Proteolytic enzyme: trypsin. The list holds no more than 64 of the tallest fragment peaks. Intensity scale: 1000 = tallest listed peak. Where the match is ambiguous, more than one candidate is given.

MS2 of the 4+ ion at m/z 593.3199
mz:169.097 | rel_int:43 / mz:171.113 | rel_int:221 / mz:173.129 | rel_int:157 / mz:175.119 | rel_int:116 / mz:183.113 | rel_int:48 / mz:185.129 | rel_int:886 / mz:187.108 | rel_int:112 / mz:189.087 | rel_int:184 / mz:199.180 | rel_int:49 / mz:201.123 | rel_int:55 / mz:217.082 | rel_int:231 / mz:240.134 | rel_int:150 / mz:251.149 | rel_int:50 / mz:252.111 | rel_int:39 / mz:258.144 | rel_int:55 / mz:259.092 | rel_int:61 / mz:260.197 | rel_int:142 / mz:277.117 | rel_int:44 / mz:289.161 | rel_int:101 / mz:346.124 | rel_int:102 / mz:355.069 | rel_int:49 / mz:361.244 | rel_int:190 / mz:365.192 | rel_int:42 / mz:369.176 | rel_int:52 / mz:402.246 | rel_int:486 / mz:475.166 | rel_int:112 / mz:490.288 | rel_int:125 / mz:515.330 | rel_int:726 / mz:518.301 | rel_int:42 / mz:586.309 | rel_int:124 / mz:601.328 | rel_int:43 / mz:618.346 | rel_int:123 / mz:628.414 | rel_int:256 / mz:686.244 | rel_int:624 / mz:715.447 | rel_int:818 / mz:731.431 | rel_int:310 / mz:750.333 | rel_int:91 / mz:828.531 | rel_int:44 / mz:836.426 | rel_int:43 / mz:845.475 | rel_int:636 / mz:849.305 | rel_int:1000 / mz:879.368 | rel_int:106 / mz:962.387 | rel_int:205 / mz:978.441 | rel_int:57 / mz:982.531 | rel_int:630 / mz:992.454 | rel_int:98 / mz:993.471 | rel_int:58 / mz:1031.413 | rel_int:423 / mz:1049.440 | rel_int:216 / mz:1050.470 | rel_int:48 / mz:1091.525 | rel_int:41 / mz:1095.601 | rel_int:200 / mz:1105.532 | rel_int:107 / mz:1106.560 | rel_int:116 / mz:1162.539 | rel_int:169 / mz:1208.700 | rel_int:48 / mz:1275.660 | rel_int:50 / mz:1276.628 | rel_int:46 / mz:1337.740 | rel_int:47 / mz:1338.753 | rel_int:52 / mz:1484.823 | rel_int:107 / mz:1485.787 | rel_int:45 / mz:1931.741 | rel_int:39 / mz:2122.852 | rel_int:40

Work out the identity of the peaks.
b2 = 185.129, y7 = 845.475, y8 = 982.531, y6 = 731.431, y3 = 361.244, internal AVS-H2O = 240.134, y2 = 260.197, y4 = 490.288, y5 = 618.346, internal SEEE = 475.166, y12 = 1484.823, internal SEE = 346.124, internal AVS = 258.144, y11 13C = 1338.753, b11 = 1275.660, y10 = 1208.700, y11 = 1337.740, internal KFEI = 518.301, internal IHN = 365.192

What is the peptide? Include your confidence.
IAVSEEEKFEIIHNLQETLK
Estimated confidence: 0.99

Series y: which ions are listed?
y2, y3, y4, y5, y6, y7, y8, y10, y11 and y12.

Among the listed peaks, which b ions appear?
b2 and b11.